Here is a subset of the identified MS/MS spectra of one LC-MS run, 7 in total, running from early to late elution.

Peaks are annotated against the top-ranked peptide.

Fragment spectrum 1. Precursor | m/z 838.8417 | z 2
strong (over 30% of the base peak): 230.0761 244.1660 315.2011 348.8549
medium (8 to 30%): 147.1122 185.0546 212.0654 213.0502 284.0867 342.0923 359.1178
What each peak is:
y1 +K 147.11
y2 +P 244.17
y3 +A 315.20
b2 +DN 230.08
b3 +E 359.12
b2-H2O 212.07
b2-NH3 213.05
b3-NH3 342.09
Potential peptides:
1. DNEGDEDEEETVAPK | 90%
Precursor mass error: -0.5 ppm
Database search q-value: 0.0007
Source protein: Cytoplasmic dynein 1 intermediate chain 2 (dync1i2.S, A0A8J1LVV8)
Neutral mass: 1675.669 Da
Residues whose order the peaks leave open: D1-N2, G4-V12

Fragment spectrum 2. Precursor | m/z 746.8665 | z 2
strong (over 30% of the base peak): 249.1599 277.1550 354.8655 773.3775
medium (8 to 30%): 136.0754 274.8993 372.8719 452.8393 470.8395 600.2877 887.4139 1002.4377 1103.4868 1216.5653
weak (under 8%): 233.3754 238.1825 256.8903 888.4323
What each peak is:
y7 773.38
y8 +N 887.41
y9 +D 1002.44
y10 +T 1103.49
y11 +L 1216.57
b2 +IY 277.16
a2 249.16
imm. Y 136.08
Potential peptides:
1. IYLTDNPEETAAR | 90%
Precursor mass error: -1.4 ppm
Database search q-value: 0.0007
Neutral mass: 1491.718 Da
Residues whose order the peaks leave open: I1-Y2, P7-R13

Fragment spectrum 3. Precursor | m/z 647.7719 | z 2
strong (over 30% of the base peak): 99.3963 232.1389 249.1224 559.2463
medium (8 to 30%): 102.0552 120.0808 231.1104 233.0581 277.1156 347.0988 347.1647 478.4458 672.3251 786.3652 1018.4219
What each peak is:
y2 +GR 232.14
y3 +D 347.16
y5 +PD 559.25
y6 +L 672.33
y7 +N 786.37
y9 +CE 1018.42
b2 +EF 277.12
a1 102.06
a2 249.12
CE internal 233.06
CEN internal 347.10
imm. F 120.08
Potential peptides:
1. EFCENLPDDGR | 99%
Precursor mass error: -0.2 ppm
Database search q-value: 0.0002
Neutral mass: 1293.529 Da
Residues whose order the peaks leave open: E1-F2, C3-E4, P7-D8, G10-R11

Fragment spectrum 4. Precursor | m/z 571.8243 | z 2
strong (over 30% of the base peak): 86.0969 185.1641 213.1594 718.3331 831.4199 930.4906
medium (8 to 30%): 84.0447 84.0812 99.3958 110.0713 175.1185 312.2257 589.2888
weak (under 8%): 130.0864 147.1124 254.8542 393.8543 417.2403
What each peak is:
y1 +R 175.12
y3 +LE 417.24
y5 +GD 589.29
y6 +E 718.33
y7 +I 831.42
y8 +V 930.49
b2 +LV 213.16
b3 +V 312.23
a2 185.16
imm. E-H2O 84.04
imm. L/I 86.10
Potential peptides:
1. LVVIEGDLER | 99%
Precursor mass error: -0.2 ppm
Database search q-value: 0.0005
Neutral mass: 1141.634 Da
Residues whose order the peaks leave open: L1-V2, G6-D7, L8-E9

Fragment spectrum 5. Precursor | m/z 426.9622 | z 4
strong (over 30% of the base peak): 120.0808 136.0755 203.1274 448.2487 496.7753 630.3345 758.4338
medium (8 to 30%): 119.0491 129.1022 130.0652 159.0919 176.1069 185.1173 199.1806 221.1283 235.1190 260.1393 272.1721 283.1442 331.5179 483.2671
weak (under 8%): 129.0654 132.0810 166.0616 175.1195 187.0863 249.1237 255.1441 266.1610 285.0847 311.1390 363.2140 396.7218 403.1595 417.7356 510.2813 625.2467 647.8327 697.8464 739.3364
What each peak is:
y1 +R 175.12
y2 +P 272.17
y4 +PN 483.27
y5 +F 630.33
y6 +K 758.43
y7^2 +H 448.25
y8^2 +P 496.78
y8^3 331.52
y11^2 +TWD 697.85
b2 +YF 311.14
y2-NH3 255.14
a2 283.14
FT-CO internal 221.13
PH internal 235.12
FT internal 249.12
HK internal 266.16
PHK internal 363.21
TWD internal 403.16
PHKF internal 510.28
imm. F 120.08
imm. Y 136.08
imm. W 159.09
Potential peptides:
1. YFTWDPHKFPNPR | 99%
Precursor mass error: -0.7 ppm
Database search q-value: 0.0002
Neutral mass: 1703.820 Da
Residues whose order the peaks leave open: Y1-F2, T3-D5, P10-N11

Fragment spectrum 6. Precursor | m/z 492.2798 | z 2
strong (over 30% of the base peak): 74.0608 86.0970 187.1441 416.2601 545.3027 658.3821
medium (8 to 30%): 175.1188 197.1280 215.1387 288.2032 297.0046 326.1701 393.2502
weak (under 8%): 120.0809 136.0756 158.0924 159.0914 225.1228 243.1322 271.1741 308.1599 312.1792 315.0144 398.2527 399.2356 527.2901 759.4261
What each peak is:
y1 +R 175.12
y2 +L 288.20
y3 +Q 416.26
y4 +E 545.30
y5 +L 658.38
b2 +[-17.0265]-QL 225.12
b3 +T 326.17
y1-NH3 158.09
y2-NH3 271.17
y3-H2O 398.25
y3-NH3 399.24
y4-H2O 527.29
b3-H2O 308.16
a2 197.13
LT-CO internal 187.14
LT internal 215.14
LE internal 243.13
imm. T 74.06
imm. L/I 86.10
Potential peptides:
1. [-17.0265]-QLTLEQLR | 99%
Precursor mass error: +0.3 ppm
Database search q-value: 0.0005
Neutral mass: 982.545 Da
Residues whose order the peaks leave open: Q1-L2

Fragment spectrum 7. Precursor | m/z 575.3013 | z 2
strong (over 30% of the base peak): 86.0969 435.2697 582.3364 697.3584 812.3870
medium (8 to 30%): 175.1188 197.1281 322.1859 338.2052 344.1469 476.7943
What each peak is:
y1 +R 175.12
y2 +F 322.19
y3 +L 435.27
y4 +F 582.34
y5 +D 697.36
y6 +D 812.39
b3 +[-17.0265]-QLL 338.21
a2 197.13
imm. L/I 86.10
Potential peptides:
1. [-17.0265]-QLLDDFLFR | 99%
Precursor mass error: +1.2 ppm
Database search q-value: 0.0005
Neutral mass: 1148.588 Da
Residues whose order the peaks leave open: Q1-L3

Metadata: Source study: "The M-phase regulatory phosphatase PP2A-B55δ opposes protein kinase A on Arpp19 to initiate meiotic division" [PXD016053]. This sample is of Xenopus laevis origin. The study asks which phosphatase dephosphorylates Arpp19 at serine 109 to release Xenopus oocytes from prophase arrest in response to progesterone, and identifies PP2A-B55δ. Proteomic analysis by LC-MS/MS was used in support of this work. The proteins had been digested by trypsin. The instrument used was Q Exactive Plus.